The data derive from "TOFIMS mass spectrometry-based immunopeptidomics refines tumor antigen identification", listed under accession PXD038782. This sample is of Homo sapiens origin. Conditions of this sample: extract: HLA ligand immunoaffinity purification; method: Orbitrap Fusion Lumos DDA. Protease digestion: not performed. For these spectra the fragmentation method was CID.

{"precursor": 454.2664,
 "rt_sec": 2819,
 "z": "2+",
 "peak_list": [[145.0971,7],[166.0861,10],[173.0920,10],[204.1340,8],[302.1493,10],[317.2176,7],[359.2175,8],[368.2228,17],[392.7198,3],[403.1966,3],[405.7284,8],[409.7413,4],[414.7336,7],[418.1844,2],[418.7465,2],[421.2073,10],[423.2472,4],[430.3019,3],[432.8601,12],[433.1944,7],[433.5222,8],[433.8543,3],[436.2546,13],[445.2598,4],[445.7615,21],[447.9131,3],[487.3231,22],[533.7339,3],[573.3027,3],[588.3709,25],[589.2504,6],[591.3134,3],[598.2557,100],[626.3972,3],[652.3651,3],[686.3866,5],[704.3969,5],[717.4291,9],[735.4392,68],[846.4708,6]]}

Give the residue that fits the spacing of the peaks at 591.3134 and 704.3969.
Peak-to-peak difference 113.0835; matches leucine or isoleucine (L/I), residue mass 113.0841.

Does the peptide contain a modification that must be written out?
No modifications to list.

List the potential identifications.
{"GYVTGIIGK": 0.98}

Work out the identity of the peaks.
204.1340 [y2]; 302.1493 [b3-H2O]; 317.2176 [y3]; 403.1966 [b4-H2O]; 421.2073 [b4]; 430.3019 [y4]; 445.2598 [parent-H2O²⁺]; 487.3231 [y5]; 573.3027 [b6-H2O]; 588.3709 [y6]; 591.3134 [b6]; 686.3866 [b7-H2O]; 704.3969 [b7]

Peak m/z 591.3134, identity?
What appears at m/z 591.3134 is b6, namely the first 6 residues (GYVTGI), charge 1+.

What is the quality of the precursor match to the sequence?
The calculated value is m/z 454.2660, and the resulting error is +0.9 ppm.